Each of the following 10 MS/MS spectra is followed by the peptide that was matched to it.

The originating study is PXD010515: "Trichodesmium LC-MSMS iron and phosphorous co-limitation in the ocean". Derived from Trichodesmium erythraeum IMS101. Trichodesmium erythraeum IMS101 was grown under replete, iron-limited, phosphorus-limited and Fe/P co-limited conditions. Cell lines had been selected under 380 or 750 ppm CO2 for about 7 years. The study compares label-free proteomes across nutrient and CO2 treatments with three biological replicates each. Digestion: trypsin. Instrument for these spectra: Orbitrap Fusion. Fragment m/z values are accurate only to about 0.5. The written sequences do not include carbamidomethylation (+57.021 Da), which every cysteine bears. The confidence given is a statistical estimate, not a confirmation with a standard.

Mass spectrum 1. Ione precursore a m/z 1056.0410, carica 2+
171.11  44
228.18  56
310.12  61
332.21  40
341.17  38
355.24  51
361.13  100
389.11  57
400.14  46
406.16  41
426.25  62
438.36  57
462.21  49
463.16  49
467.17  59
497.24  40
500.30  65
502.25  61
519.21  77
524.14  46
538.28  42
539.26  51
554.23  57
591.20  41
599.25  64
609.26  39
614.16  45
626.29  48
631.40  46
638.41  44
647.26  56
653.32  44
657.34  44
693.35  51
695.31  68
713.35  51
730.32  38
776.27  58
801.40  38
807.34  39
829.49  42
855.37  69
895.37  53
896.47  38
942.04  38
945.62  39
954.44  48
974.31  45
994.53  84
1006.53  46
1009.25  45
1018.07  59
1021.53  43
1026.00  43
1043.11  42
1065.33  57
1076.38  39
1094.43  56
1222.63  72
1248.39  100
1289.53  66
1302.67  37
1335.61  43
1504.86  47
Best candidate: SGLSGSTVSQITETATETLTK
P(correct): 0.90
Stretches of unproven order: S1-G5, S6-S9, Q10-I11, T12-T16, L19-K21
Peaks accounted for: 361.13 is y3; 462.21 is y4; 591.20 is y5; 1094.43 is y10; 1335.61 is y12; 855.37 is y16(2+); 776.27 is b9

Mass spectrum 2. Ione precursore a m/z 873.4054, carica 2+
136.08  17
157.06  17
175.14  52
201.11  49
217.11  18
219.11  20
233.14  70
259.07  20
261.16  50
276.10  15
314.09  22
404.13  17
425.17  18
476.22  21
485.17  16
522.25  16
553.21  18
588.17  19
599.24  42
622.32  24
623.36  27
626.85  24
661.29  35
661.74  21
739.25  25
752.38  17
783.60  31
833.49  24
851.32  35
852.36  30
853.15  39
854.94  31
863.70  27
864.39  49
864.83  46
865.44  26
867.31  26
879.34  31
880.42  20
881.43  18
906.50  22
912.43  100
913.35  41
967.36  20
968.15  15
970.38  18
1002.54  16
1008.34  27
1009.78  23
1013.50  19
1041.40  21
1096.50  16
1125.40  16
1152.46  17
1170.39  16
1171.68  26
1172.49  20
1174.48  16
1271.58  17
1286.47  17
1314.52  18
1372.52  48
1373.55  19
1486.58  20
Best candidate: FLLSDEEPTDNFYR
P(correct): 0.99
Stretches of unproven order: F1-L2, S4-D5, P8-D10, F12-Y13
Peaks accounted for: 175.14 is y1; 485.17 is y3; 599.24 is y4; 912.43 is y7; 1041.40 is y8; 1170.39 is y9; 1372.52 is y11; 261.16 is b2; 157.06 is y1-18; 1152.46 is y9-18; 233.14 is a2; 864.39 is precursor-18(2+); 136.08 is Imm-Y; 913.35 is y7 isotope; 1373.55 is y11 isotope

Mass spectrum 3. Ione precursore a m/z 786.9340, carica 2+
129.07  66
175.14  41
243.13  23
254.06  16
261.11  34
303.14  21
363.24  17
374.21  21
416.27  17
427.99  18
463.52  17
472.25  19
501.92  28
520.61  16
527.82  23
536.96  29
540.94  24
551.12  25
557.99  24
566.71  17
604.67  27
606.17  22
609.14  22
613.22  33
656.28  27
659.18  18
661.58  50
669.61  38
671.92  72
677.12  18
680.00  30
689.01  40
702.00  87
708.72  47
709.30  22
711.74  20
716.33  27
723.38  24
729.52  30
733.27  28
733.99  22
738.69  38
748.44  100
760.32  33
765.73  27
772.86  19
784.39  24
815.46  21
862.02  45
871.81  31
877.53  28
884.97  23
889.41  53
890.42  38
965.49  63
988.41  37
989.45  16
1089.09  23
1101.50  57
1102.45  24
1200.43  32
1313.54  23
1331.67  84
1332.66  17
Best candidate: LKTELVSEQELQR
P(correct): 0.98
Stretches of unproven order: L1-K2, T3-E4, S7-E10
Peaks accounted for: 175.14 is y1; 303.14 is y2; 416.27 is y3; 889.41 is y7; 988.41 is y8; 1101.50 is y9; 1331.67 is y11; 472.25 is b4; 656.28 is y5-17; 784.39 is y6-18; 890.42 is y7 isotope; 989.45 is y8 isotope; 1102.45 is y9 isotope; 1332.66 is y11 isotope

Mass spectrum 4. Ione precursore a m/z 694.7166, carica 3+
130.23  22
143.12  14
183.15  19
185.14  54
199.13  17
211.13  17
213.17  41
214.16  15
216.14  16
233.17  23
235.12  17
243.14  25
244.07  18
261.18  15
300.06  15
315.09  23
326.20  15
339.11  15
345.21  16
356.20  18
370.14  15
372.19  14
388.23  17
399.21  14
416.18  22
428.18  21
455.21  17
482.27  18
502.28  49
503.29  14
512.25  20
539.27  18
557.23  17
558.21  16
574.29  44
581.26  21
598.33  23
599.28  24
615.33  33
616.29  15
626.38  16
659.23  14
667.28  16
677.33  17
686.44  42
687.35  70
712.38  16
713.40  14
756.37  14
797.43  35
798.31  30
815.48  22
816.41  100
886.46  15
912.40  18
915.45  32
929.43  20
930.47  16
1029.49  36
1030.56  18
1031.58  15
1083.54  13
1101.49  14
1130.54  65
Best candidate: VLIEGLSPTAATDQAINQIK
P(correct): 0.99
Stretches of unproven order: V1-L2, L6-S7, P8-A10, D13-Q14, Q18-K20
Peaks accounted for: 388.23 is y3; 502.28 is y4; 615.33 is y5; 686.44 is y6; 929.43 is y8; 1030.56 is y9; 1101.49 is y10; 213.17 is b2; 326.20 is b3; 455.21 is b4; 512.25 is b5; 712.38 is b7; 243.14 is y2-17; 598.33 is y5-17; 797.43 is y7-17; 1083.54 is y10-18; 482.27 is b10-18(2+); 185.14 is a2; 912.40 is b18(2+) or y8-17; 503.29 is y4 isotope; 616.29 is y5 isotope; 1031.58 is y9 isotope

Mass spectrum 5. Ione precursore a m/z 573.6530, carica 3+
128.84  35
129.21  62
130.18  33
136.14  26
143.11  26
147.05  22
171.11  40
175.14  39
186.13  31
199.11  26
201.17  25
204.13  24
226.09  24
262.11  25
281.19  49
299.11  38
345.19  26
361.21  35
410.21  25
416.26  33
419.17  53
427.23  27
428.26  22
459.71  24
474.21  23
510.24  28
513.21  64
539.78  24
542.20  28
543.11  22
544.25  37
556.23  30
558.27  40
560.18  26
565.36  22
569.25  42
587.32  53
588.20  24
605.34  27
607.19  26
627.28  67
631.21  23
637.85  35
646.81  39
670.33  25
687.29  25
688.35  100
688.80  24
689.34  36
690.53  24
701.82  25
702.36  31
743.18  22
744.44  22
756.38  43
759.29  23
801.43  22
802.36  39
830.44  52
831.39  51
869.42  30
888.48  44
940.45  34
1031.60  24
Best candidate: GKLQPGLHSIPTEVDK
P(correct): 0.99
Stretches of unproven order: G1-K2, P5-L7, P11-E13
Peaks accounted for: 147.05 is y1; 262.11 is y2; 361.21 is y3; 688.35 is y6; 801.43 is y7; 888.48 is y8; 513.21 is y9(2+); 646.81 is y12(2+); 186.13 is b2; 299.11 is b3; 427.23 is b4; 416.26 is b8(2+); 459.71 is b9(2+); 1031.60 is b10; 670.33 is y6-18; 701.82 is y13-18(2+); 281.19 is b3-18; 410.21 is b4-17

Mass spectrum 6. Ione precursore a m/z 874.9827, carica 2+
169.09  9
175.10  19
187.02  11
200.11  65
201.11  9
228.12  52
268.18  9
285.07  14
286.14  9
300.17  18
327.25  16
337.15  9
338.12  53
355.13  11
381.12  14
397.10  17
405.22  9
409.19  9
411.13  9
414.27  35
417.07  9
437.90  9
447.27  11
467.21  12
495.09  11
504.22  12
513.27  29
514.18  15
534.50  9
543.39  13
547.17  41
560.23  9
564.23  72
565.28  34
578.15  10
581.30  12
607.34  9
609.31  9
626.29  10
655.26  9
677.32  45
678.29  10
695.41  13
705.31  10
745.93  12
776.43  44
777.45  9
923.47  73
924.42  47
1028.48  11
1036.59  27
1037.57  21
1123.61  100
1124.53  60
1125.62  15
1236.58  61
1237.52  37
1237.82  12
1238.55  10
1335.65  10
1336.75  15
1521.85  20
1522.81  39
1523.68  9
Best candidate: NIGEVLSLFVIPEYR
P(correct): 0.99
Stretches of unproven order: N1-I2
Peaks accounted for: 175.10 is y1; 338.12 is y2; 467.21 is y3; 564.23 is y4; 677.32 is y5; 776.43 is y6; 923.47 is y7; 1036.59 is y8; 1123.61 is y9; 1236.58 is y10; 1335.65 is y11; 1521.85 is y13; 228.12 is b2; 285.07 is b3; 414.27 is b4; 513.27 is b5; 626.29 is b6; 268.18 is b3-17; 397.10 is b4-17; 609.31 is b6-17; 695.41 is b7-18; 200.11 is a2; 565.28 is y4 isotope; 678.29 is y5 isotope; 777.45 is y6 isotope; 924.42 is y7 isotope; 1037.57 is y8 isotope; 1124.53 is y9 isotope; 1237.52 is y10 isotope

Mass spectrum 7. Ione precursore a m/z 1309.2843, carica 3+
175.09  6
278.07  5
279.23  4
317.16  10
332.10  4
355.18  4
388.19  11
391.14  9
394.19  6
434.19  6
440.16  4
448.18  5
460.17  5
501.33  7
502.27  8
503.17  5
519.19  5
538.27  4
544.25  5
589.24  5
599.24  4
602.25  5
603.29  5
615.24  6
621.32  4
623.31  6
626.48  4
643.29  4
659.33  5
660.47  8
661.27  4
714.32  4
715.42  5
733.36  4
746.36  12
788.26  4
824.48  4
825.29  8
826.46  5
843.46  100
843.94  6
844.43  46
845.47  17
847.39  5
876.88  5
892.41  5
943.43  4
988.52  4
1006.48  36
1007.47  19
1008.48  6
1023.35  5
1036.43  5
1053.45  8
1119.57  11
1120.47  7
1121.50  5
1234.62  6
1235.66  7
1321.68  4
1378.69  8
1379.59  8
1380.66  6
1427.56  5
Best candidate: LGVNYLYDDINFVVSGVNSGCNM(ox)GSDIYPSGTIAAAR
P(correct): 0.90
Stretches of unproven order: L1-L6, Y7-D9, I10-F12, V13-M23
Peaks accounted for: 175.09 is y1; 317.16 is y3; 388.19 is y4; 501.33 is y5; 602.25 is y6; 659.33 is y7; 746.36 is y8; 843.46 is y9; 1006.48 is y10; 1119.57 is y11; 1234.62 is y12; 1321.68 is y13; 1378.69 is y14; 660.47 is b6; 1053.45 is b9; 1427.56 is b12; 988.52 is y10-18; 643.29 is b6-17; 1036.43 is b9-17; 1007.47 is y10 isotope; 1120.47 is y11 isotope; 1379.59 is y14 isotope

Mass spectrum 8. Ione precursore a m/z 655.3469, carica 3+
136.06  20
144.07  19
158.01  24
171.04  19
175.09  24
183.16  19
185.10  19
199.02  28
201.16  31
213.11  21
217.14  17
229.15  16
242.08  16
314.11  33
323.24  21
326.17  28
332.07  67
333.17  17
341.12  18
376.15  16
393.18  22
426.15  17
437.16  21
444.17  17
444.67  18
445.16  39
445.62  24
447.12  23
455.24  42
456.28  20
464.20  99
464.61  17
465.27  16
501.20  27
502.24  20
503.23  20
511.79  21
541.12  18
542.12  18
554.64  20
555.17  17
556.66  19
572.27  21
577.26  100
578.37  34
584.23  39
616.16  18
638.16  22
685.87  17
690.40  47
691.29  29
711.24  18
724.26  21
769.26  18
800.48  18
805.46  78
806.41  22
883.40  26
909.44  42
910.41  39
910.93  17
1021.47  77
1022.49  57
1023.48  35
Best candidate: NAHNFPLDLAAVEAPSIKG
P(correct): 0.99
Stretches of unproven order: N1-H3, L7-D8, V12-E13, P15-G19
Peaks accounted for: 501.20 is y5; 572.27 is y6; 800.48 is y8; 323.24 is b3; 437.16 is b4; 584.23 is b5; 341.12 is b6(2+); 909.44 is b8; 455.24 is b8(2+); 511.79 is b9(2+); 158.01 is a2

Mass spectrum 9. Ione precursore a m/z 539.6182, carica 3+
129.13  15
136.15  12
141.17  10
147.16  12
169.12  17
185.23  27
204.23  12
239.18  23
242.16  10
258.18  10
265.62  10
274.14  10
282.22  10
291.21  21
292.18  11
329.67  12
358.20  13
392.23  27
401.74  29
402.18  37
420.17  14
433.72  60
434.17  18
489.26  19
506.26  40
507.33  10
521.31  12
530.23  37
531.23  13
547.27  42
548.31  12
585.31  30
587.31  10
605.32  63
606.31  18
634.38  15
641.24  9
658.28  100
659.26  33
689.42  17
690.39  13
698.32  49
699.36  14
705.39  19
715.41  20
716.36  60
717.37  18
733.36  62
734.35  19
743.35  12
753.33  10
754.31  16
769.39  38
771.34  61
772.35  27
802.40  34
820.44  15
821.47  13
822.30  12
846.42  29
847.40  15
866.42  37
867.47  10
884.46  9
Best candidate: THYQQLLQVNTSGK
P(correct): 0.99
Stretches of unproven order: T1-H2
Peaks accounted for: 147.16 is y1; 204.23 is y2; 291.21 is y3; 392.23 is y4; 506.26 is y5; 605.32 is y6; 733.36 is y7; 846.42 is y8; 239.18 is b2; 402.18 is b3; 530.23 is b4; 265.62 is b4(2+); 658.28 is b5; 329.67 is b5(2+); 771.34 is b6; 884.46 is b7; 129.13 is y1-18; 274.14 is y3-17; 489.26 is y5-17; 587.31 is y6-18; 641.24 is b5-17; 753.33 is b6-18; 754.31 is b6-17; 866.42 is b7-18; 433.72 is b7-18(2+); 547.27 is b9-18(2+); 698.32 is b12-18(2+); 743.35 is a6; 136.15 is Imm-Y; 507.33 is y5 isotope; 531.23 is b4 isotope; 606.31 is y6 isotope; 659.26 is b5 isotope; 734.35 is y7 isotope; 772.35 is b6 isotope; 847.40 is y8 isotope; 867.47 is b7-18 isotope

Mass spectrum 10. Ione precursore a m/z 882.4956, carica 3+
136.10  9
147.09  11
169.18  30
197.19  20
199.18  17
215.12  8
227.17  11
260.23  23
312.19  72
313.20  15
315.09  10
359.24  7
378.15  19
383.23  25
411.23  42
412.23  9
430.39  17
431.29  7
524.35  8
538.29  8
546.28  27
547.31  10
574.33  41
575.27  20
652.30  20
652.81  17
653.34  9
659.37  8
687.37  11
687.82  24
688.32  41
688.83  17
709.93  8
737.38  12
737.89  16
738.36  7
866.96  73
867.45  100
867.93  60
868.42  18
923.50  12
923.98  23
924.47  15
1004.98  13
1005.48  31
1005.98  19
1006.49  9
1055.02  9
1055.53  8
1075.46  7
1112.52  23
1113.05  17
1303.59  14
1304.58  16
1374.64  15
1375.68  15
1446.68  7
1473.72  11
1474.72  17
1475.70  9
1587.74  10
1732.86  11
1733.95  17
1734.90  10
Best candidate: LIPVDVYIPGCPPRPEAIIDAVIK
P(correct): 0.90
Stretches of unproven order: P3-V4, G10-C11, P12-D20
Peaks accounted for: 147.09 is y1; 260.23 is y2; 359.24 is y3; 430.39 is y4; 709.93 is y13(2+); 546.28 is y15(3+); 1732.86 is y16; 867.45 is y16(2+); 923.98 is y17(2+); 1005.48 is y18(2+); 1055.02 is y19(2+); 1112.52 is y20(2+); 227.17 is b2; 538.29 is b5; 199.18 is a2; 136.10 is Imm-Y